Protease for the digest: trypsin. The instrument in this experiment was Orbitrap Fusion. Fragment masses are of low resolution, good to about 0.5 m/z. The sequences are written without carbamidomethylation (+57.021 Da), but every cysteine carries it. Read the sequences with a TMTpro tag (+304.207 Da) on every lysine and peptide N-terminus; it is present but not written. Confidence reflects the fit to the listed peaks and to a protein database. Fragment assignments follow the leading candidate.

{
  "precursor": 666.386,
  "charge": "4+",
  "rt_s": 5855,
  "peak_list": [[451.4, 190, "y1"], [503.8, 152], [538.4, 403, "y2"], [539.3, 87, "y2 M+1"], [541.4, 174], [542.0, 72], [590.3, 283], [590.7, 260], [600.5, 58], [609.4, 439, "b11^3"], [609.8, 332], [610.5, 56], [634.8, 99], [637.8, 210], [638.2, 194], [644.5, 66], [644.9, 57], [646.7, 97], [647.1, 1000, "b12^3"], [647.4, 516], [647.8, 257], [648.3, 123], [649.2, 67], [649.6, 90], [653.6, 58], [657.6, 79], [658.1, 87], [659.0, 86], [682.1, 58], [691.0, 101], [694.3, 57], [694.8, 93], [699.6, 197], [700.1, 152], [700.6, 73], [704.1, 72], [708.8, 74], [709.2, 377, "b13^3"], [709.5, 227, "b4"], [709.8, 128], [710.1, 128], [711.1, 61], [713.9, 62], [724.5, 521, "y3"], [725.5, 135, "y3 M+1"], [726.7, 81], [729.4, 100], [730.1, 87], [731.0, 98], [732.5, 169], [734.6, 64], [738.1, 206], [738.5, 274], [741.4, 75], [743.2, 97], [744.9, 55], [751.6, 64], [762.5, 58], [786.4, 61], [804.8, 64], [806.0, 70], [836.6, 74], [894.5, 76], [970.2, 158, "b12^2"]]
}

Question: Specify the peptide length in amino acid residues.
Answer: A total of 15 residues.

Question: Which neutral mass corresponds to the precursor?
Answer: First m/z − 1.00728, then × 4: 2661.515 Da.

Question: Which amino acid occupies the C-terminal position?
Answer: That is lysine (K).

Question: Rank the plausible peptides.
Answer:
1. LSGFHDKDLFGIWSK [0.95]